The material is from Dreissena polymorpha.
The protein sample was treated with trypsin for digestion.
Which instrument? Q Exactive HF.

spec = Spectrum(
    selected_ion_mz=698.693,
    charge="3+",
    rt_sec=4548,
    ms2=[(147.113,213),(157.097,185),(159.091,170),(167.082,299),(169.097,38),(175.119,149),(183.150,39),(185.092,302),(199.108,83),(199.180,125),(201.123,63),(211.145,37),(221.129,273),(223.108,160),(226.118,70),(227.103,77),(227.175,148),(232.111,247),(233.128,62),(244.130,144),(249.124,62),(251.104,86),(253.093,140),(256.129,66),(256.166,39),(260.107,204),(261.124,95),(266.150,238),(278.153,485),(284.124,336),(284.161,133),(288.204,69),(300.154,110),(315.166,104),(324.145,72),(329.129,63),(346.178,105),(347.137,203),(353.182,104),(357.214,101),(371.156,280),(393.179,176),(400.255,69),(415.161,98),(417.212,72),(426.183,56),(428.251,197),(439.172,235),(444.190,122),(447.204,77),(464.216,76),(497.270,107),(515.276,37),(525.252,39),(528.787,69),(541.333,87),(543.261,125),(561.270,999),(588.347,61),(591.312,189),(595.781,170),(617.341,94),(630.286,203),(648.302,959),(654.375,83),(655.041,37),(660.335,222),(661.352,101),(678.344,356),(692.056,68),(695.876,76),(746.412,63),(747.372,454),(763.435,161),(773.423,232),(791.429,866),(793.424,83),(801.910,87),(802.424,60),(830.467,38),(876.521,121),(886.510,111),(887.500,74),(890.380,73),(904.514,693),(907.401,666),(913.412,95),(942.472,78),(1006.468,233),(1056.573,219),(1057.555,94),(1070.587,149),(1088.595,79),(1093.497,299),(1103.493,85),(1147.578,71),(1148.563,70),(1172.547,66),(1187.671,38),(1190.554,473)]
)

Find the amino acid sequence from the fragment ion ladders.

Taking the precursor at m/z 698.693 with its charge of 3+, we get a neutral mass of 2093.057 Da.

y series (read from the C-terminus; start 19.018, water plus a proton):
y1 147.113: +128.095 = K
y2 278.153: +131.040 = M
y3 393.179: +115.026 = D
y4 464.216: +71.037 = A
y5 561.270: +97.054 = P
y6 648.302: +87.032 = S
y7 747.372: +99.070 = V
y8 907.401: +160.029 = C(+57.02)
y9 1006.468: +99.067 = V
y10 1093.497: +87.029 = S
y11 1190.554: +97.057 = P
From the last y ion to the whole peptide (MH+): 903.51 = a gap, left open

b series, N-terminal end first, starting from the mass of a proton (1.007):
b2 244.130: +243.123 = possibly D + K, or R + S (order not shown)
b3 315.166: +71.036 = A
b4 428.251: +113.085 = L/I
b5 591.312: +163.061 = Y
b6 678.344: +87.032 = S
b7 791.429: +113.085 = L/I
b8 904.514: +113.085 = L/I
b10 1088.595: +184.081 = possibly P + S (order not shown)
b11 1187.671: +99.076 = V

That gives (243.123 Da)ALYSLLPSVC[Carbamidomethyl]VSPADMK; these steps do not settle the rest. Mass does not tell L from I, so L stands for either.

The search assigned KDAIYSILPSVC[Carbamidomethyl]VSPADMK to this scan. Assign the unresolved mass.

Gap 243.123 -> KD (243.122)
Total: 2093.054 Da calculated, 2093.057 Da from the precursor.

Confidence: 0.99
Annotated peaks: 561.270 = y5; 648.302 = y6; 791.429 = b7; 904.514 = b8; 907.401 = y8; 278.153 = y2; 1190.554 = y11; 747.372 = y7; 678.344 = b6; 284.124 = PAD internal; 185.092 = PS internal; 167.082 = PS-H2O internal; 1093.497 = y10; 371.156 = SPAD internal; 232.111 = VC[Carbamidomethyl]-CO internal; 266.150 = PSV-H2O internal; 1006.468 = y9; 773.423 = b7-H2O; 660.335 = b6-H2O; 147.113 = y1; 260.107 = VC[Carbamidomethyl] internal; 347.137 = SVC[Carbamidomethyl] internal; 630.286 = y6-H2O; 428.251 = b4; 591.312 = b5; 157.097 = PS-CO internal; 393.179 = y3; 595.781 = y11 2+; 763.435 = a7; 223.108 = YS-CO internal; 1070.587 = b10-H2O; 227.175 = IL internal; 244.130 = b2; 284.161 = PSV internal; 199.180 = IL-CO internal; 543.261 = y5-H2O; 444.190 = PSVC[Carbamidomethyl] internal; 876.521 = a8; 886.510 = b8-H2O; 300.154 = DAI internal; 315.166 = b3; 415.161 = PADM internal; 261.124 = y2-NH3; 251.104 = YS internal; 1088.595 = b10; 227.103 = b2-NH3; 464.216 = y4; 890.380 = y8-NH3; 226.118 = b2-H2O; 400.255 = a4; 256.129 = SPA internal; 1172.547 = y11-H2O; 201.123 = SI internal; 329.129 = SVC[Carbamidomethyl]-H2O internal; 183.150 = LP-CO internal; 169.097 = PA internal; 1187.671 = b11; 211.145 = LP internal